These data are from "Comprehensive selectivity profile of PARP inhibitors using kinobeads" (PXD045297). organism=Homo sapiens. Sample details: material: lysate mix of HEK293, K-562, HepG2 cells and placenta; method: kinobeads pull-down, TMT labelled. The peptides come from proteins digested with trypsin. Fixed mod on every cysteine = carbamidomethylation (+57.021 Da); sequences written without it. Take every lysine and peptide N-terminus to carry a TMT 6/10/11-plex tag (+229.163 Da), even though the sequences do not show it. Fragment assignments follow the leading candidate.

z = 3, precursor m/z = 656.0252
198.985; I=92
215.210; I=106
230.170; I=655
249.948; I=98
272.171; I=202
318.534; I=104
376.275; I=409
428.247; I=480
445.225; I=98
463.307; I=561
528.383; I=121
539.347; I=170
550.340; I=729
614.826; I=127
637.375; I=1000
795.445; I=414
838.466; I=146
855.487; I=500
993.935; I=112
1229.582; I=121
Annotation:
ion	m/z
y(1)+	376.275
y(2)+	463.307
y(3)+	550.340
y(4)+	637.375
y(6)+	795.445
b(6)+	855.487
b(6)++	428.247
b(10)++	614.826
b(3)-NH3+	539.347
b(6)-NH3+	838.466
a(3)+	528.383
tag ion	230.170
Candidates:
- VRAPSDTTNGTSSSK | 99%
Elemental formula: C75[13C]8H142N22[15N]2O30 | Calculated mass: 1965.0533 Da | Precursor mass error: +0.3 ppm | Share of listed intensity explained: 85% | Backbone bonds with an ion: 7 of 14 | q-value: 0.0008 | Source protein: MAP/microtubule affinity-regulating kinase 4 (MARK4, Q96L34) | Taxon: Homo sapiens | Observed mass: 1965.054 Da